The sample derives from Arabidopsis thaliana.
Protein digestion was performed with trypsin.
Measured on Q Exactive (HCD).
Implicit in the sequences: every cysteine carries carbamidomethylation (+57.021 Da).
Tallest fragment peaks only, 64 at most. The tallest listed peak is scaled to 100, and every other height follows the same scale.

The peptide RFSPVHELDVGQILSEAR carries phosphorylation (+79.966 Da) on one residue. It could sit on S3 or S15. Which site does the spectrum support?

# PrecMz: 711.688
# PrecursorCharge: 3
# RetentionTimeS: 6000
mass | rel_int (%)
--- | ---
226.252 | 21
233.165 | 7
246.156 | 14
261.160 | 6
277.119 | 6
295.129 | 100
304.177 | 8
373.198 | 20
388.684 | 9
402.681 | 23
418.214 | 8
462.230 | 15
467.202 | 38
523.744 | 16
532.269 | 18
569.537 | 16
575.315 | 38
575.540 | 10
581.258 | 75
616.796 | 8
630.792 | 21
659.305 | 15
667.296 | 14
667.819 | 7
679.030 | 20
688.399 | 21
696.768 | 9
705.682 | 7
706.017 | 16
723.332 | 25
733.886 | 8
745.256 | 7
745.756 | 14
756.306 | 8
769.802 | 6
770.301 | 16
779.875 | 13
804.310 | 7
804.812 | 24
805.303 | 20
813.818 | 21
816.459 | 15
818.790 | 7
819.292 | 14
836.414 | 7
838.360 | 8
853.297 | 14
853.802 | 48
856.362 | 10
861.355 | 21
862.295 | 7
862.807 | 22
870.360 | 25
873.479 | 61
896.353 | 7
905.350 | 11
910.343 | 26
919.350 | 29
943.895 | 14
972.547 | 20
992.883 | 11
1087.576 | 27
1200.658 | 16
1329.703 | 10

With the modification on S3 there is a fit to b7++ at 467.202, b9++ at 581.258 and y8 at 873.479; with it on S15 there is not. The site turns out to be S3: RFS(ph)PVHELDVGQILSEAR.

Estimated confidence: almost certain
Labelled peaks:
- y2, 246.156
- y4, 462.230
- y5, 575.315
- y6, 688.399
- y7, 816.459
- y8, 873.479
- y9, 972.547
- y10, 1087.576
- y11, 1200.658
- y12, 1329.703
- y13++, 733.886
- b2, 304.177
- b5, 667.296
- b6++, 402.681
- b7++, 467.202
- b8++, 523.744
- b9++, 581.258
- b10++, 630.792
- b11++, 659.305
- b12++, 723.332
- b13++, 779.875
- b14++, 836.414
- b3-H3PO4, 373.198
- b7-H3PO4++, 418.214
- b9-H3PO4++, 532.269
- precursor-H3PO4+++, 679.030
- precursor-H2O+++, 705.682
- precursor-NH3+++, 706.017